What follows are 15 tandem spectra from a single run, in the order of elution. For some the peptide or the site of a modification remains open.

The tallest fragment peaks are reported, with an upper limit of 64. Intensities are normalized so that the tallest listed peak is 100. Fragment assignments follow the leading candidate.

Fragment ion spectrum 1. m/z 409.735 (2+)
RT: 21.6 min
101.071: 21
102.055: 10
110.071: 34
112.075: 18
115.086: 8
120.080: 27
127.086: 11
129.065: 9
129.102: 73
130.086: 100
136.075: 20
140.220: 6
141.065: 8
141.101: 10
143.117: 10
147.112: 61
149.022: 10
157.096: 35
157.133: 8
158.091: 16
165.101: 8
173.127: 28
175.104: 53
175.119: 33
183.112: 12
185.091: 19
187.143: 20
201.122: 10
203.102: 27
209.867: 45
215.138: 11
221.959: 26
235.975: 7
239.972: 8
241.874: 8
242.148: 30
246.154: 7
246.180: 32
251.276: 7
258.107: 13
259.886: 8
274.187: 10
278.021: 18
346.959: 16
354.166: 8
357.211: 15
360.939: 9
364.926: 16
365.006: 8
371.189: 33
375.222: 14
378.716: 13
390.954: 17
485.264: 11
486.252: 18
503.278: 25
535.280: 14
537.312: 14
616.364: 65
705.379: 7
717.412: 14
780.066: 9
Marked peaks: 147.112 is y1 +K; 246.180 is y2 +V; 375.222 is y3 +E; 503.278 is y4 +Q; 616.364 is y5 +L; 717.412 is y6 +T; 203.102 is b2 +TT; 129.102 is y1-H2O; 130.086 is y1-NH3; 357.211 is y3-H2O; 485.264 is y4-H2O; 486.252 is y4-NH3; 185.091 is b2-H2O; 371.189 is int LQE; 101.071 is Q immonium; 102.055 is E immonium
Best hit: TTLQEVK
Estimated confidence: almost certain
Monoisotopic mass: 817.4545 Da | Intensity explained: 43% | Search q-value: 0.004 | Precursor neutral mass: 817.455 Da

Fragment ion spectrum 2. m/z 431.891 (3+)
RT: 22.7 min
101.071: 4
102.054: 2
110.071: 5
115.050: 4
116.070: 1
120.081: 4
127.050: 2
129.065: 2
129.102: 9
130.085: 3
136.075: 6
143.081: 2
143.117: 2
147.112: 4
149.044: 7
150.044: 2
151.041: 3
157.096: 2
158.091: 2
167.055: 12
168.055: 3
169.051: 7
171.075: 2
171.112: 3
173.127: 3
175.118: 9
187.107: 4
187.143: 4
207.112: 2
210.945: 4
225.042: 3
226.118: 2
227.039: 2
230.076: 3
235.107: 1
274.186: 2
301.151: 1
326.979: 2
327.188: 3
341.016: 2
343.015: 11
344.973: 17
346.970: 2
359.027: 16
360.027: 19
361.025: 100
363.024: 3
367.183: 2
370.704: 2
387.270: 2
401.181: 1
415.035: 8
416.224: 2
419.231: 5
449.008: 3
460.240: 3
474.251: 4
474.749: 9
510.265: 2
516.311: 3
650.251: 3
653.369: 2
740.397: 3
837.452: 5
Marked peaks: 175.118 is y1 +R; 274.186 is y2 +V; 387.270 is y3 +L; 516.311 is y4 +E; 653.369 is y5 +H; 327.188 is y5 2+; 740.397 is y6 +S; 370.704 is y6 2+; 837.452 is y7 +P; 419.231 is y7 2+; 115.050 is b2 +GG; 230.076 is b3 +D; 158.091 is y1-NH3; 474.251 is y8-H2O 2+; 474.749 is y8-NH3 2+; 101.071 is Q immonium; 102.054 is E immonium; 110.071 is H immonium
Best hit: GGDVQPSHELVR
Estimated confidence: almost certain
Monoisotopic mass: 1292.6473 Da | Intensity explained: 19% | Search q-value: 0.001 | Precursor neutral mass: 1292.651 Da

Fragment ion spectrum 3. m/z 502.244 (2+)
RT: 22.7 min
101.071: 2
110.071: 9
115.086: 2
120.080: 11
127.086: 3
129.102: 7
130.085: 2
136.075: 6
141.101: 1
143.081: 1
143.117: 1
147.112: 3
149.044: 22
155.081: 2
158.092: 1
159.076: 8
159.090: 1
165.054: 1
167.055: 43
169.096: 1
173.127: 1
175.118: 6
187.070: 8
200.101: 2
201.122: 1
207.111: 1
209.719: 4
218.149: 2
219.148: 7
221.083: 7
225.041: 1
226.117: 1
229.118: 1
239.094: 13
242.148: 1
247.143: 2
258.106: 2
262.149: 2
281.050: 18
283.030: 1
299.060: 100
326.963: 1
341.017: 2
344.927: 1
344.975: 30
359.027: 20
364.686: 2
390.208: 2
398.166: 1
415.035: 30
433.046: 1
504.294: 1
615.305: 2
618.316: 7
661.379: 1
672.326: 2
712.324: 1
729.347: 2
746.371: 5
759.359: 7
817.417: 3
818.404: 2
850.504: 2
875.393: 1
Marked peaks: 175.118 is y1 +R; 262.149 is y2 +S; 390.208 is y3 +Q; 618.316 is y5 +DL; 746.371 is y6 +Q; 817.417 is y7 +A; 187.070 is b2 +DA; 258.106 is b3 +A; 158.092 is y1-NH3; 729.347 is y6-NH3; 364.686 is y6-H2O 2+; 159.076 is a2; 101.071 is Q immonium
Best hit: DAAQDLQSR
Estimated confidence: more likely than not
Precursor neutral mass: 1002.473 Da

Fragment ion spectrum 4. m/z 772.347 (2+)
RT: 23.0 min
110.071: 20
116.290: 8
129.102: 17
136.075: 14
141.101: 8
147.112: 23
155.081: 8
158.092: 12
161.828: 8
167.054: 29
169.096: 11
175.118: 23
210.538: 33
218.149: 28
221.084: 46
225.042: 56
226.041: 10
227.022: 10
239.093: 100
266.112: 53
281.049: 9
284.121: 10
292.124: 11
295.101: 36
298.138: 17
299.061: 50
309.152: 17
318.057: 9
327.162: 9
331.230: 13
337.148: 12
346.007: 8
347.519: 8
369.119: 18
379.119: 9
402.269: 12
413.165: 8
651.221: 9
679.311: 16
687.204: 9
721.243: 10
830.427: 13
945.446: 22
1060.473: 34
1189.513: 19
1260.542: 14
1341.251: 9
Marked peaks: 147.112 is y1 +K; 218.149 is y2 +A; 331.230 is y3 +I; 402.269 is y4 +A; 830.427 is y8; 945.446 is y9 +N(+0.98); 1060.473 is y10 +D; 1189.513 is y11 +E; 1260.542 is y12 +A; 679.311 is y13 2+ +P; 284.121 is b3 +EGP; 129.102 is y1-H2O; 266.112 is b3-H2O; 337.148 is b4-H2O; 298.138 is int PAE; 413.165 is int PAED
Best hit: EGPAEDN(+0.98)GNQEAIAK
Estimated confidence: almost certain
Monoisotopic mass: 1542.6798 Da | Intensity explained: 33% | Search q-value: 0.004 | Precursor neutral mass: 1542.679 Da

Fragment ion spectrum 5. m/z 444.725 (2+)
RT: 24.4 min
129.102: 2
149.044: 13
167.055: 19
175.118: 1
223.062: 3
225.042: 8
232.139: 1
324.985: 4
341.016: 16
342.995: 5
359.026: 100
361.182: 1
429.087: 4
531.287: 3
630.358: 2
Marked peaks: 175.118 is y1 +R; 232.139 is y2 +G; 361.182 is y3 +E; 531.287 is y5 +GI; 630.358 is y6 +V
Best hit: EEVGIEGR
Estimated confidence: highly likely
Monoisotopic mass: 887.4349 Da | Intensity explained: 5% | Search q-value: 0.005 | Precursor neutral mass: 887.435 Da

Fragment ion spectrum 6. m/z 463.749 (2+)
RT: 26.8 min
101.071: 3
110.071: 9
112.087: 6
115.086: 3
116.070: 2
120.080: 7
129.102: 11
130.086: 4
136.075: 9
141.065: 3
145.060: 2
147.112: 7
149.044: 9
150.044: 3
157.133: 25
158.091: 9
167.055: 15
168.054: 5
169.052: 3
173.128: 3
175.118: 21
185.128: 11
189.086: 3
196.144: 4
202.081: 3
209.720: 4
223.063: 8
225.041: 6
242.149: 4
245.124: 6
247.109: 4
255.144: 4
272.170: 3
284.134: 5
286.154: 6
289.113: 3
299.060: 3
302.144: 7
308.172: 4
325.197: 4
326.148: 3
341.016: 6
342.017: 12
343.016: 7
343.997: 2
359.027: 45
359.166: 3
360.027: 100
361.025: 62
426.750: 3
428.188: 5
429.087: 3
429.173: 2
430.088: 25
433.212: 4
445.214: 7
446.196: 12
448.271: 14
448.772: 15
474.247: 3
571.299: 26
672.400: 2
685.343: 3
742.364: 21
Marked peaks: 247.109 is y2 +PM; 474.247 is y4 +AR; 571.299 is y5 +P; 286.154 is y5 2+; 685.343 is y6 +N; 742.364 is y7 +G; 185.128 is b2 +AL; 242.149 is b3 +G; 157.133 is a2; 112.087 is R-NH3 immonium
Best hit: ALGNPARPM
Estimated confidence: more likely than not
Precursor neutral mass: 925.483 Da

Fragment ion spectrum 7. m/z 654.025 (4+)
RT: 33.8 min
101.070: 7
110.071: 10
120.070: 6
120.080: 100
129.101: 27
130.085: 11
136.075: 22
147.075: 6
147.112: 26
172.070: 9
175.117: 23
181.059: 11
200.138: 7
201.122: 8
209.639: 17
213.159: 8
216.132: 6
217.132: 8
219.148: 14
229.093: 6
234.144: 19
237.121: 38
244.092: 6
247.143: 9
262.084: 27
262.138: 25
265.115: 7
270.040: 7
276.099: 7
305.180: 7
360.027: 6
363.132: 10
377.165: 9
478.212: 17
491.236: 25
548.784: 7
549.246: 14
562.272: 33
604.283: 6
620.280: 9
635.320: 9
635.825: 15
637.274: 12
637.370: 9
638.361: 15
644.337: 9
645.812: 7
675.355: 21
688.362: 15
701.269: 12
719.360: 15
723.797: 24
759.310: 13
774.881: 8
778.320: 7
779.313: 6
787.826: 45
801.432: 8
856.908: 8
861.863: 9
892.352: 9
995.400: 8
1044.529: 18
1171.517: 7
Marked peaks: 147.112 is y1 +K; 234.144 is y2 +S; 305.180 is y3 +A; 787.826 is y16 2+; 262.084 is b2 +NM(+15.99); 363.132 is b3 +T; 778.320 is b8; 892.352 is b9 +N; 129.101 is y1-H2O; 130.085 is y1-NH3; 216.132 is y2-H2O; 779.313 is y16-NH3 2+; 995.400 is y21-NH3 2+; 172.070 is int GGG; 229.093 is int GGN; 276.099 is int TCA; 120.080 is F immonium
Best hit: NM(+15.99)TPFGGGNFTNTCAATENCGGFASK
Estimated confidence: highly likely
Monoisotopic mass: 2612.0730 Da | Intensity explained: 35% | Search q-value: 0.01 | Precursor neutral mass: 2612.071 Da

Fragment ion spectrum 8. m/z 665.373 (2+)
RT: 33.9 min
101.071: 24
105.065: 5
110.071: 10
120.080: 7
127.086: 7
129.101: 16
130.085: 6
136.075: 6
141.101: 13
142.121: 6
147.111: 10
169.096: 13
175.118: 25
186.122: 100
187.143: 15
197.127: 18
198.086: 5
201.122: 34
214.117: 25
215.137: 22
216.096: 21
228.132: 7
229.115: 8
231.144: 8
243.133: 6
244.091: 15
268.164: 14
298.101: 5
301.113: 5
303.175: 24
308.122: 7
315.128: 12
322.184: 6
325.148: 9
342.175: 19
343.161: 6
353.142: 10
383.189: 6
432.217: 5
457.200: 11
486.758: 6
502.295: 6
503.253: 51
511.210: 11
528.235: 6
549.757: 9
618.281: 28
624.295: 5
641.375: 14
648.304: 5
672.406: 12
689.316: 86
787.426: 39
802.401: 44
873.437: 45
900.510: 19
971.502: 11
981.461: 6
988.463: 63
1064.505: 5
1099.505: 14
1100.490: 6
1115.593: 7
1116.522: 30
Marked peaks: 147.111 is y1 +K; 502.295 is y5; 672.406 is y7 +GL; 787.426 is y8 +N(+0.98); 900.510 is y9 +I; 1115.593 is y11 +SQ; 215.137 is b2 +LT; 129.101 is y1-H2O; 130.085 is y1-NH3; 197.127 is b2-H2O; 187.143 is a2; 101.071 is Q immonium
Best hit: LTSQIN(+0.98)GLGQAVK
Estimated confidence: highly likely
Monoisotopic mass: 1328.7300 Da | Intensity explained: 18% | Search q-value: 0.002 | Precursor neutral mass: 1328.731 Da

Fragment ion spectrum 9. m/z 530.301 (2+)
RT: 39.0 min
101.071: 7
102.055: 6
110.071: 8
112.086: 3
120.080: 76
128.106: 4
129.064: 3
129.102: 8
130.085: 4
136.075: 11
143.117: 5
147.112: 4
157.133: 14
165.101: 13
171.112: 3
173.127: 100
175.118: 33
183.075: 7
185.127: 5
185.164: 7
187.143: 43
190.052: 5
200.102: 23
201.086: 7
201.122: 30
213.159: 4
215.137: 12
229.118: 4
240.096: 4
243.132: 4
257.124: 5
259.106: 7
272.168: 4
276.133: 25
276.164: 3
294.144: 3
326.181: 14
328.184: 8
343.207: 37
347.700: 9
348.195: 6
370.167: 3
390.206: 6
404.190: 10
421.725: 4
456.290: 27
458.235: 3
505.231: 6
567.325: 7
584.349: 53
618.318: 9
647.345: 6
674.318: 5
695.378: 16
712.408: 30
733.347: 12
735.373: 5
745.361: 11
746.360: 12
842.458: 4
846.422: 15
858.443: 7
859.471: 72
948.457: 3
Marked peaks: 175.118 is y1 +R; 343.207 is y3 +PA; 456.290 is y4 +L; 584.349 is y5 +Q; 712.408 is y6 +Q; 859.471 is y7 +F; 201.122 is b2 +SI; 326.181 is y3-NH3; 567.325 is y5-NH3; 695.378 is y6-NH3; 421.725 is y7-NH3 2+; 458.235 is b4-H2O; 173.127 is a2; 257.124 is int QQ; 276.133 is int FQ; 404.190 is int FQQ; 101.071 is Q immonium; 112.086 is R-NH3 immonium; 120.080 is F immonium
Best hit: SIFQQLPAR
Estimated confidence: almost certain
Monoisotopic mass: 1058.5873 Da | Intensity explained: 61% | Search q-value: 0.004 | Precursor neutral mass: 1058.587 Da

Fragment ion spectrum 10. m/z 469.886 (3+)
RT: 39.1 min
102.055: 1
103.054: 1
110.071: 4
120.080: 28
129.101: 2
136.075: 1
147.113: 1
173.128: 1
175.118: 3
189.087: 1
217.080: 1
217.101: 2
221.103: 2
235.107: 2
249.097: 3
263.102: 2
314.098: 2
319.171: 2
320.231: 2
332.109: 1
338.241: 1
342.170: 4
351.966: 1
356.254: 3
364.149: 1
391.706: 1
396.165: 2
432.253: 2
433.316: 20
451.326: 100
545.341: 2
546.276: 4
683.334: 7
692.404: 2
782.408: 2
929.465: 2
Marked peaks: 175.118 is y1 +R; 546.276 is y4 +NAW; 683.334 is y5 +H; 342.170 is y5 2+; 782.408 is y6 +V; 391.706 is y6 2+; 929.465 is y7 +F; 263.102 is b2 +FD; 235.107 is a2; 314.098 is int DSE-H2O; 332.109 is int DSE; 364.149 is int SEF; 102.055 is E immonium; 110.071 is H immonium; 120.080 is F immonium
Best hit: FDSEFVHNAWR
Estimated confidence: highly likely
Monoisotopic mass: 1406.6367 Da | Intensity explained: 30% | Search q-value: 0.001 | Precursor neutral mass: 1406.636 Da

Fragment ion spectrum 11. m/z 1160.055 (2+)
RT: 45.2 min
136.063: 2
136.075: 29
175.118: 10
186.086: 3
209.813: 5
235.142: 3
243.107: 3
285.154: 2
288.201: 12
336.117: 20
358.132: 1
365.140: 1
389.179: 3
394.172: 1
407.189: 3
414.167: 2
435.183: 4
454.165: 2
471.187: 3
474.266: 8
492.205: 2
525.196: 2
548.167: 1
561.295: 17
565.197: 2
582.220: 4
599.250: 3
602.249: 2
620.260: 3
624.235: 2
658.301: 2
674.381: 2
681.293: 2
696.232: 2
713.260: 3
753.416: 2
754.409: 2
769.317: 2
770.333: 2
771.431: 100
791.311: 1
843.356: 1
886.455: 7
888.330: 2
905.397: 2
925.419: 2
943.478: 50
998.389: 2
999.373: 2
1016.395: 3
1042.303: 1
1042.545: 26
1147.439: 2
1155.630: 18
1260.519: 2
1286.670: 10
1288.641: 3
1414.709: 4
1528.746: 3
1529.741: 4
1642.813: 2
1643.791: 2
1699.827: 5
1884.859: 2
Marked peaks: no assignments
Best hit: unknown
Precursor neutral mass: 2318.095 Da

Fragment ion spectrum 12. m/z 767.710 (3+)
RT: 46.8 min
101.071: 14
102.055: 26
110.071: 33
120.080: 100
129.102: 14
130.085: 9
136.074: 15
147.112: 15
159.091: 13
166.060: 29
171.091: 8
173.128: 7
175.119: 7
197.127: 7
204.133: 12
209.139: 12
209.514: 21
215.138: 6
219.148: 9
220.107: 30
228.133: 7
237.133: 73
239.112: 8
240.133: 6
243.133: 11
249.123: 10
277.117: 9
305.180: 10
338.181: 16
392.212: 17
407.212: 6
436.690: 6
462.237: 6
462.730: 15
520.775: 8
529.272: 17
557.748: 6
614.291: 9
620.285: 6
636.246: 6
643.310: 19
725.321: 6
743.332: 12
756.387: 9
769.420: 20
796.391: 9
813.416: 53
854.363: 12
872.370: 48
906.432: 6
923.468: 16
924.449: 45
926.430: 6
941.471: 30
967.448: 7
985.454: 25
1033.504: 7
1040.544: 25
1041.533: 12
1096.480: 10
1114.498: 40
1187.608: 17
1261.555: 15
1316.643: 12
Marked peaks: 147.112 is y1 +K; 204.133 is y2 +G; 305.180 is y3 +T; 392.212 is y4 +S; 529.272 is y5 +H; 643.310 is y6 +N; 756.387 is y7 +L; 813.416 is y8 +G; 407.212 is y8 2+; 941.471 is y9 +Q; 1040.544 is y10 +V; 520.775 is y10 2+; 1187.608 is y11 +F; 1316.643 is y12 +E; 237.133 is b2 +VH; 338.181 is b3 +T; 614.291 is b5 +FQ(+0.98); 743.332 is b6 +E; 872.370 is b7 +E; 436.690 is b7 2+; 985.454 is b8 +I; 1114.498 is b9 +E; 557.748 is b9 2+; 1261.555 is b10 +F; 129.102 is y1-H2O; 130.085 is y1-NH3; 796.391 is y8-NH3; 923.468 is y9-H2O; 924.449 is y9-NH3; 462.237 is y9-H2O 2+; 462.730 is y9-NH3 2+; 725.321 is b6-H2O; 854.363 is b7-H2O; 967.448 is b8-H2O; 1096.480 is b9-H2O; 209.139 is a2; 215.138 is int EI-CO; 228.133 is int VQ; 239.112 is int HT; 243.133 is int EI; 249.123 is int TF; 277.117 is int FQ(+0.98); 101.071 is Q immonium; 102.055 is E immonium; 110.071 is H immonium; 120.080 is F immonium
Best hit: VHTFQ(+0.98)EEIEFVQGLNHSTGK
Estimated confidence: almost certain
Monoisotopic mass: 2300.1073 Da | Intensity explained: 81% | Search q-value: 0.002 | Precursor neutral mass: 2300.108 Da

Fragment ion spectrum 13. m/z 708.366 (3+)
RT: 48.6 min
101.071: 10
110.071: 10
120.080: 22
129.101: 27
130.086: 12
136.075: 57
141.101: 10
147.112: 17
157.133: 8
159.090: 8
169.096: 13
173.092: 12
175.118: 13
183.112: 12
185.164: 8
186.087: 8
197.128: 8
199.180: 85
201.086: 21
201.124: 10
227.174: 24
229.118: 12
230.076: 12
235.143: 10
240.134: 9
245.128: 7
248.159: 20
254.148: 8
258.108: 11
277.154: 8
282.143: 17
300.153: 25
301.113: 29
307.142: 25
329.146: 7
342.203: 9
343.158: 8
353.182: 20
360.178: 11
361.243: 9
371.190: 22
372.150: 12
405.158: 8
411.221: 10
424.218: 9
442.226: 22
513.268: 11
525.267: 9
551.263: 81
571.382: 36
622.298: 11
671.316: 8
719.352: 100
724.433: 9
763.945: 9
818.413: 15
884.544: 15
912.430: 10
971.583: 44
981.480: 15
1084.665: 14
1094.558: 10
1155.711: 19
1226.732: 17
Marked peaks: no assignments
Best hit: not identified
Precursor neutral mass: 2122.076 Da

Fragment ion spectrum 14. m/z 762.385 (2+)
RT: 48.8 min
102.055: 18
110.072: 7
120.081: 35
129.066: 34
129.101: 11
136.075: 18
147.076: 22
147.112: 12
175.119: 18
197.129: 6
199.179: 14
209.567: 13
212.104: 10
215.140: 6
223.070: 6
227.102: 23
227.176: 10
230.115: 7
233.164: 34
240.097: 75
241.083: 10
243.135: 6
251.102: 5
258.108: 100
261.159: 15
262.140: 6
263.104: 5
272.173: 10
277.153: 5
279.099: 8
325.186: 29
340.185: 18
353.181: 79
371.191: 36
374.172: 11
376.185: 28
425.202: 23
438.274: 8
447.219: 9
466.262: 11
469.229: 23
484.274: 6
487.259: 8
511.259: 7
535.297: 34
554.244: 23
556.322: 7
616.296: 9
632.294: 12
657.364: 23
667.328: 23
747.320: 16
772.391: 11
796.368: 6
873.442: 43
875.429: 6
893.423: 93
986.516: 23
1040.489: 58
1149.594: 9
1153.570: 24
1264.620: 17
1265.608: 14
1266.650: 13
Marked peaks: no assignments
Best hit: none found
Precursor neutral mass: 1522.755 Da

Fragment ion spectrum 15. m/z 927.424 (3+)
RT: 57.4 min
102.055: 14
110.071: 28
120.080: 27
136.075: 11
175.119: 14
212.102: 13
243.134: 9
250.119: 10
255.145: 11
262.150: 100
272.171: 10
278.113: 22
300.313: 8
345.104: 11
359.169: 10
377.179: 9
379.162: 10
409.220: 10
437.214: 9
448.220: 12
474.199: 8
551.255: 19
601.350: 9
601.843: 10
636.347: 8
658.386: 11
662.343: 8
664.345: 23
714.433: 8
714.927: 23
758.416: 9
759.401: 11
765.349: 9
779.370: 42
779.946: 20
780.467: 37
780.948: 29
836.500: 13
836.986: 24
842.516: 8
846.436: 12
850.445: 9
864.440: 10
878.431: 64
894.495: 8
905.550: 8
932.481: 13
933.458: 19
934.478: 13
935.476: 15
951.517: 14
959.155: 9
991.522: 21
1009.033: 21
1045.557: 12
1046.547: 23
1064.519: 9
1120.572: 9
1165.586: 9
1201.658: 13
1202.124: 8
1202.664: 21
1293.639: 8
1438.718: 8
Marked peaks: 448.220 is y3 +WDK; 662.343 is y5 +TL; 864.440 is y7 +TT; 935.476 is y8 +A; 1064.519 is y9 +Q(+0.98); 1165.586 is y10 +T; 1293.639 is y12 +GA; 278.113 is b2 +NY; 379.162 is b3 +T; 846.436 is y7-H2O; 250.119 is a2; 102.055 is E immonium; 120.080 is F immonium; 136.075 is Y immonium
Best hit: NYTPYEGDESFLAGATQ(+0.98)ATTTLWDK
Estimated confidence: highly likely
Monoisotopic mass: 2779.2501 Da | Intensity explained: 17% | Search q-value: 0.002 | Precursor neutral mass: 2779.250 Da

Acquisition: Protein digestion was performed with trypsin. Mass spectrometer: Q Exactive HF-X.